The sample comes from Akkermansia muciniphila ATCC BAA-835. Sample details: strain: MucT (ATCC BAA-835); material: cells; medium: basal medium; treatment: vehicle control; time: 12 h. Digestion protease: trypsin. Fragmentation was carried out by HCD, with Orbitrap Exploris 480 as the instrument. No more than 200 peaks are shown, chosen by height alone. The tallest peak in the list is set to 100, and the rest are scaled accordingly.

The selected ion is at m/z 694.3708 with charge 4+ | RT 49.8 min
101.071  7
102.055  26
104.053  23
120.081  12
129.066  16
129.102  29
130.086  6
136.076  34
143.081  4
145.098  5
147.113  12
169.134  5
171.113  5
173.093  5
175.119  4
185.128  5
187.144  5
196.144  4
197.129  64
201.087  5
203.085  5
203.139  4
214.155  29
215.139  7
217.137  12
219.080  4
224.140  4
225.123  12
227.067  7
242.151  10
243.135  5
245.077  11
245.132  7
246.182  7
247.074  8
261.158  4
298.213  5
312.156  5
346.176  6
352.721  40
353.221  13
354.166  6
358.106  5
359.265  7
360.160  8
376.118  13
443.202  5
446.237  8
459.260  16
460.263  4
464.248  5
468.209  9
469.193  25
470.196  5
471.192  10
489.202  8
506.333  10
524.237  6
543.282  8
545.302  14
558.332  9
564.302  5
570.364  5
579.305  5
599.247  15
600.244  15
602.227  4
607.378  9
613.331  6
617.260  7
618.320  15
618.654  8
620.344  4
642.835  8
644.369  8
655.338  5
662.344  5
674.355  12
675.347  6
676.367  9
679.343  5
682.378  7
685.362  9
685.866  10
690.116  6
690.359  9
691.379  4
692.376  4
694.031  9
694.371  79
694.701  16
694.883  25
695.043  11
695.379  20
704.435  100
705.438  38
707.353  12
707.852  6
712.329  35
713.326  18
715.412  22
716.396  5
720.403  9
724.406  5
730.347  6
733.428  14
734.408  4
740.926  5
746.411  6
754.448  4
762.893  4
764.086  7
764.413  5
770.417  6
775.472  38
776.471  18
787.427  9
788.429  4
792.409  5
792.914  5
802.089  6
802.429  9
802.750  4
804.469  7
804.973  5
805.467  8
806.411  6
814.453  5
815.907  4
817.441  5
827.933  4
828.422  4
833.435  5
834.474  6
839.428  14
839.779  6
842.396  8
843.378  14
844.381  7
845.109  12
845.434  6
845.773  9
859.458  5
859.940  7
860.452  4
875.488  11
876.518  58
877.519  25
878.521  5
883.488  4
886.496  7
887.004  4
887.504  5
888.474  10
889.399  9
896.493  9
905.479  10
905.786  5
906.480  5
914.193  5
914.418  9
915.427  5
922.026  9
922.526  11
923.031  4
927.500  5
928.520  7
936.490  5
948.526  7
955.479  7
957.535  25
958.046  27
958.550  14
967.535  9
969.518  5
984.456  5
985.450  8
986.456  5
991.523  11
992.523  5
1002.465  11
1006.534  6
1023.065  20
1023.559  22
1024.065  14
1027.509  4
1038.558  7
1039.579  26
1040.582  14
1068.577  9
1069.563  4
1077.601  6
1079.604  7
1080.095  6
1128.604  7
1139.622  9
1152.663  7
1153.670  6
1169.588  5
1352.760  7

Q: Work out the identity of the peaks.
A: 101.071 is a1, 102.055 is imm(E), 104.053 is imm(M), 120.081 is imm(F), 129.102 is y1-H2O, 130.086 is y1-NH3, 136.076 is imm(Y), 143.081 is internal AA, 145.098 is internal TA-CO, 147.113 is y1, 173.093 is internal TA, 201.087 is internal AE, 203.085 is internal MA, 214.155 is a2, 215.139 is internal IE-CO, 217.137 is internal ML-CO, 219.080 is internal DM-CO, 224.140 is b2-H2O, 225.123 is b2-NH3, 227.067 is internal ED-H2O, 242.151 is b2, 243.135 is internal IE, 245.077 is internal ED, 245.132 is internal ML, 246.182 is y2, 247.074 is internal DM, 261.158 is internal FL, 346.176 is internal PTF, 352.721 is y6^2, 353.221 is y6^2 M+1, 354.166 is b3-NH3, 358.106 is internal EDM-H2O, 359.265 is y3, 360.160 is internal DML, 376.118 is internal EDM, 459.260 is internal PTFL, 460.263 is internal PTFL M+1, 468.209 is b4-H2O, 469.193 is b4-NH3, 470.196 is b4-NH3 M+1, 489.202 is internal IEDM, 506.333 is y4, 558.332 is internal PTFLV, 579.305 is b15^3, 599.247 is b5-H2O, 607.378 is y5, 617.260 is b5, 682.378 is y18^3, 690.116 is precursor-NH3^4, 694.371 is precursor^4, 704.435 is y6, 705.438 is y6 M+1, 712.329 is b6-H2O, 713.326 is b6-H2O M+1, 730.347 is b6, 740.926 is y13^2, 775.472 is y7, 776.471 is y7 M+1, 802.089 is y21^3, 802.429 is y21^3 M+1, 843.378 is b7-H2O, 844.381 is b7-H2O M+1, 845.109 is y22^3, 859.940 is b15-NH3^2, 876.518 is y8, 877.519 is y8 M+1, 878.521 is y8 M+2, 886.496 is y15^2, 887.004 is y15^2 M+1, 887.504 is y15^2 M+2, 914.418 is b8-H2O, 915.427 is b8-H2O M+1, 922.026 is y16^2, 922.526 is y16^2 M+1, 923.031 is y16^2 M+2, 948.526 is y17-H2O^2, 957.535 is y17^2, 985.450 is b9-H2O, 986.456 is b9-H2O M+1, 1023.065 is y18^2, 1023.559 is y18^2 M+1, 1024.065 is y18^2 M+2, 1027.509 is b18-NH3^2, 1039.579 is y9, 1040.582 is y9 M+1, 1079.604 is y19^2, 1152.663 is y10, 1153.670 is y10 M+1, 1352.760 is y12

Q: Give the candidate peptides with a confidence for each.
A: QIEDMLMAAYKKAELYTAPTFLVK
Certainty: very strong
Likely interfering peptide: SPETDAQLIAENVAVQLER, charge 3, m/z 695.03; its peaks: 175.119 is y1, 545.302 is y4, 644.369 is y5, 715.412 is y6, 928.520 is y8, 955.479 is b9, 1128.604 is y10